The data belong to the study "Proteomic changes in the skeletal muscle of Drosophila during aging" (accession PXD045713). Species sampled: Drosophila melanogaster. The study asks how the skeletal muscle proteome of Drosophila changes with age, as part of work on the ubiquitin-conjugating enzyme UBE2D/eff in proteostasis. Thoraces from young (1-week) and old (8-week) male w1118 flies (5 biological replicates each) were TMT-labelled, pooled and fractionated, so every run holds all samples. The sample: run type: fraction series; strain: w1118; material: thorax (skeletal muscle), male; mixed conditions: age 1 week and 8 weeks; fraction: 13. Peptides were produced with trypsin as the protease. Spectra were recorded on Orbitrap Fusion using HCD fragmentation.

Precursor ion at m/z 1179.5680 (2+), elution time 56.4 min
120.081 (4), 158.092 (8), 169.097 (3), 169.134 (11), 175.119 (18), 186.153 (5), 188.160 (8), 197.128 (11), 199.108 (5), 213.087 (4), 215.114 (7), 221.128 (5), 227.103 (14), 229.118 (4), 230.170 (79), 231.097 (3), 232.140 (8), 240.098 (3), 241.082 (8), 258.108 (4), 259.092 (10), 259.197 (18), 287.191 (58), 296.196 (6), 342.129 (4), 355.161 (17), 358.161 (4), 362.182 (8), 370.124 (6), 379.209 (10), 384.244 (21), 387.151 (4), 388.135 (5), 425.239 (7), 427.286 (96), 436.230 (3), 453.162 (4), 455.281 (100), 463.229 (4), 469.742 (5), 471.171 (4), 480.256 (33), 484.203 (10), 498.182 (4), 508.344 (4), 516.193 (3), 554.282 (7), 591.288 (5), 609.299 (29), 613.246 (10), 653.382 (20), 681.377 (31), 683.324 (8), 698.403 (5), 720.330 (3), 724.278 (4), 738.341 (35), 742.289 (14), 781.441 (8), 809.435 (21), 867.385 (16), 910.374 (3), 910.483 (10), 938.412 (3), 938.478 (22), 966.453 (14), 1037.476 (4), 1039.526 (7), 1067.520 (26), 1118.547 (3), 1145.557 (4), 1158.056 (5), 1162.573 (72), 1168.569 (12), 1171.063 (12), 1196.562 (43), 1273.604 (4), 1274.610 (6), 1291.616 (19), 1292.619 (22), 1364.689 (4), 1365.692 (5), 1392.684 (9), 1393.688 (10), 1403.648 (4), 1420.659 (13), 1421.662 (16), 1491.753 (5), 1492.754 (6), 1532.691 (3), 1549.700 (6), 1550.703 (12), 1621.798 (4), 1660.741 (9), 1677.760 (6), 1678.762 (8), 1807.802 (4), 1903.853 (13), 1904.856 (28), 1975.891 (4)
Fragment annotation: b3 = 455.281 | a3 = 427.286 | whole tag = 230.170 | y10 = 1162.573 | b1 = 287.191 | b9 = 1196.562 | y6 = 738.341 | y4 = 480.256 | b5 = 681.377 | y5 = 609.299 | y16 M+1 = 1904.856 | b8 = 1067.520 | b7 = 938.478 | y11 M+1 = 1292.619 | b2 = 384.244 | b6 = 809.435 | a5 = 653.382 | y11 = 1291.616 | a1 = 259.197 | y1 = 175.119 | int. PEQ = 355.161 | y12 M+1 = 1421.662 | y7 = 867.385 | int. PEQEEE = 742.289 | y8 = 966.453 | int. PE = 227.103 | y12 = 1420.659 | y16 = 1903.853 | prec-NH3++ = 1171.063 | a9 = 1168.569 | int. PV-CO = 169.134 | int. PV = 197.128 | int. EE = 259.092 | y3 = 379.209 | int. PEQE = 484.203 | int. PEQEE = 613.246 | b11 M+1 = 1393.688 | a7 = 910.483 | b11 = 1392.684 | y14-NH3 = 1660.741 | int. EE-H2O = 241.082 | y1-NH3 = 158.092 | y14 M+1 = 1678.762 | a6 = 781.441 | y2 = 232.140 | int. PVVEEE = 683.324 | y3-NH3 = 362.182 | y2-NH3 = 215.114 | int. EPVV = 425.239 | a8 = 1039.526 | int. PVVEE = 554.282 | y14 = 1677.760 | int. PVV = 296.196 | int. EEE-H2O = 370.124 | y13 = 1549.700 | b12 M+1 = 1492.754 | y11-H2O M+1 = 1274.610 | a11 M+1 = 1365.692 | int. PE-CO = 199.108 | y5-H2O = 591.288 | int. EEE = 388.135 | b12 = 1491.753 | imm. F = 120.081 | y11-H2O = 1273.604 | int. VE = 229.118 | a11 = 1364.689 | int. ET-H2O = 213.087 | int. EQE = 387.151 | y10-NH3 = 1145.557 | int. VEE = 358.161 | y4-NH3 = 463.229 | int. EQ = 258.108 | int. ET = 231.097 | y6-H2O = 720.330 | int. EQ-H2O = 240.098 | int. PA = 169.097 | int. EQEE = 516.193
Interpretation: [+229.1629]-GPAPEQEEEPVVEEETFGR
Confidence: 0.99
Molecular formula: C99[13C]4H157N24[15N]O38; Error: -0.5 ppm; Cleavages seen: 16 of 18; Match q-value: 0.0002; Observed mass: 2357.121 Da